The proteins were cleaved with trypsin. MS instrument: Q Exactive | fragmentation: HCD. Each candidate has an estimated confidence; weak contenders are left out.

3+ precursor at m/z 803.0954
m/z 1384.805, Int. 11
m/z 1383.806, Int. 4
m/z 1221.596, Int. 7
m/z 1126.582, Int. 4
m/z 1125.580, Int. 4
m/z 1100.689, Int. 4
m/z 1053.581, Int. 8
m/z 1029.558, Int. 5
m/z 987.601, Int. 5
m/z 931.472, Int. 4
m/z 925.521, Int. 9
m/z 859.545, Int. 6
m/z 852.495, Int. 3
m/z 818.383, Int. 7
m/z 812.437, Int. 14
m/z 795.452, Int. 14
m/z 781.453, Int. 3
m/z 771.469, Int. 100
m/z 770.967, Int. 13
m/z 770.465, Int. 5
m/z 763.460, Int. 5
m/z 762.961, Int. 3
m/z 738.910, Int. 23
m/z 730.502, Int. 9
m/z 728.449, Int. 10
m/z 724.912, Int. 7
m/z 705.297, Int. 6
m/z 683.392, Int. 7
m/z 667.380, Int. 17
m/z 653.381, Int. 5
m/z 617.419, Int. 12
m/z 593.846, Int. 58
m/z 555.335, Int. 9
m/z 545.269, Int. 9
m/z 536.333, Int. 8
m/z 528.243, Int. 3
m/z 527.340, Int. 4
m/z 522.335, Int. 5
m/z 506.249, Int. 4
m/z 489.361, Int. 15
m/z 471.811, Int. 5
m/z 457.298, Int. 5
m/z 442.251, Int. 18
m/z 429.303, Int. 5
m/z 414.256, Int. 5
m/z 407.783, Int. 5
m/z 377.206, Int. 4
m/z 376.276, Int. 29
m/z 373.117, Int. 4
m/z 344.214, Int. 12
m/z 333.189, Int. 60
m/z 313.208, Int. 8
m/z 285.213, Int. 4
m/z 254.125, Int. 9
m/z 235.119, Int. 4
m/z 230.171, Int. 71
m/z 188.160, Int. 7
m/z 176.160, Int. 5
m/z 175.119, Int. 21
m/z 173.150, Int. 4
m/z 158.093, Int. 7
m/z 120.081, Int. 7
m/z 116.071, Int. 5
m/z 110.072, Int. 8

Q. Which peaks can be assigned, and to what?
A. {"y1 +R": 175.12, "y3 +GT": 333.19, "y5 +PD": 545.27, "y6 +C(cam)": 705.30, "y7 +L": 818.38, "y8 +L": 931.47, "y10 +FE(me)": 1221.60, "b1 +(tmt)-N": 344.21, "b2 +L": 457.30, "b3^2 +K(tmt)": 407.78, "b4^2 +Q": 471.81, "b5^2 +E": 536.33, "b6^2 +D": 593.85, "b7^2 +F": 667.38, "b8^2 +E(me)": 738.91, "b9^2 +L": 795.45, "y1-NH3": 158.09, "y5-NH3": 528.24, "a2": 429.30, "internal-C(cam)PD": 373.12, "internal-LK(tmt)QE": 728.45, "imm(F)": 120.08, "cleaved tag": 230.17}

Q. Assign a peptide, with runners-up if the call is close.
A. {"(tmt)-NLK(tmt)QEDFE(me)LLC(cam)PDGTR": 0.90}

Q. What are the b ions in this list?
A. b1, b2, b3, b4, b5, b6, b7, b8 and b9.

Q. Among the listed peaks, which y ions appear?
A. y1, y3, y5, y6, y7, y8 and y10.